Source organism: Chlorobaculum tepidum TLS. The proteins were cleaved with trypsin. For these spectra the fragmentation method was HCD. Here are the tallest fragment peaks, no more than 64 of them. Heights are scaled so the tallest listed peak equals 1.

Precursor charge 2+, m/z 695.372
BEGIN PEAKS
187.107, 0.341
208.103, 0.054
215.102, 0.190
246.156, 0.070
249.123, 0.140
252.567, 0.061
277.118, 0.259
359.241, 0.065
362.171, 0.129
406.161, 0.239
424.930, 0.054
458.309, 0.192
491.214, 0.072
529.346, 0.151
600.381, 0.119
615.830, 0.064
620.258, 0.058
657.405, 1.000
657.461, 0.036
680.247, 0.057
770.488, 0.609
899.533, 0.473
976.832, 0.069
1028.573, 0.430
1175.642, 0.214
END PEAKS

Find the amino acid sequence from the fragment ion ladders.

The precursor ion at m/z 695.372 carries charge 2+, so its neutral mass is 1388.729 Da.

From the C-terminus, the y series, with water plus one proton (19.018) as its origin:
y2 246.156: +227.138 = a gap (could be A + R, or L/I + N, or Q + V, in either order)
y3 359.241: +113.085 = L/I
y4 458.309: +99.068 = V
y5 529.346: +71.037 = A
y6 600.381: +71.035 = A
y7 657.405: +57.024 = G
y8 770.488: +113.083 = L/I
y9 899.533: +129.045 = E
y10 1028.573: +129.040 = E
y11 1175.642: +147.069 = F
Between the last y ion and the whole peptide (MH+): 214.09 = a gap (could be D + V, in either order)

b series, N-terminal end first, starting from the mass of a proton (1.007):
b2 215.102: +214.095 = a gap (could be D + V, in either order)
b3 362.171: +147.069 = F
b4 491.214: +129.043 = E
b5 620.258: +129.044 = E

Combined: (214.095 Da)FEELGAAVL(227.138 Da). These steps give only the mass of each gap. L is written for L/I.

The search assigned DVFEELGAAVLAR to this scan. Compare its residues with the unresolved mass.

The gap of 214.095 is DV, calculated 214.095.
The gap of 227.138 is AR, calculated 227.138.
Calculated mass 1388.730 Da; observed 1388.729 Da.

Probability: 99%
Annotated peaks:
ion	m/z
y2	246.16
y3	359.24
y4	458.31
y5	529.35
y6	600.38
y7	657.41
y8	770.49
y9	899.53
y10	1028.57
y11	1175.64
b2	215.10
b3	362.17
b4	491.21
b5	620.26
a2	187.11
int(FE-CO)	249.12
int(FE)	277.12
int(FEE)	406.16